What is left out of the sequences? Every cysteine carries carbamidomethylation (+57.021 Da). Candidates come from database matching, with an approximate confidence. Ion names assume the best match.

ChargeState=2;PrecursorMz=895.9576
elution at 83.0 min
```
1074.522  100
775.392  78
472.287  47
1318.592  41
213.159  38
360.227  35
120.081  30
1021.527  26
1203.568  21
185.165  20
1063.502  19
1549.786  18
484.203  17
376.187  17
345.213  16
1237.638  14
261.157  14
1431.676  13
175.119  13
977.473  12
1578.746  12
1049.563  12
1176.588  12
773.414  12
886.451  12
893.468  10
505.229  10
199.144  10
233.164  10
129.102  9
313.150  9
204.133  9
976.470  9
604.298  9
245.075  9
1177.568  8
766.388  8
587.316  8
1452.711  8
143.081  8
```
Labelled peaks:
ion	m/z
y(10)	1074.522
y(4)	472.287
y(12)	1318.592
b(2)	213.159
b(3)	360.227
imm. F	120.081
y(11)	1203.568
a(2)	185.165
FLD internal	376.187
FL internal	261.157
y(13)	1431.676
y(1)	175.119
y(9)	977.473
y(14)	1578.746
FLDE internal	505.229
FL-CO internal	233.164
DE internal	245.075
y(5)	587.316
Sequence: IVFLDEPTTGMDPVTR [0.99]
Modifications: none
Calculated monoisotopic mass: 1789.8920 Da
Share of listed intensity explained: 58%
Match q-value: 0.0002
Precursor neutral mass: 1789.901 Da

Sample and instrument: Organism(s): Marchantia polymorpha. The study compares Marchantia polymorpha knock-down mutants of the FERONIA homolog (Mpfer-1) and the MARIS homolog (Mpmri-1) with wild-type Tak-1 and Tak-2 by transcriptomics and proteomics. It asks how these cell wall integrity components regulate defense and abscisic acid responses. Sample details: run type: fraction series; material: thallus with rhizoids; pooled conditions: Tak-1, Tak-2, Mpfer-1, Mpmri-1; extract: strong cation exchange fractionation; fraction: SCX fraction 6. Digested with trypsin. Peptides were fragmented with HCD and the spectra were recorded on Q Exactive Plus.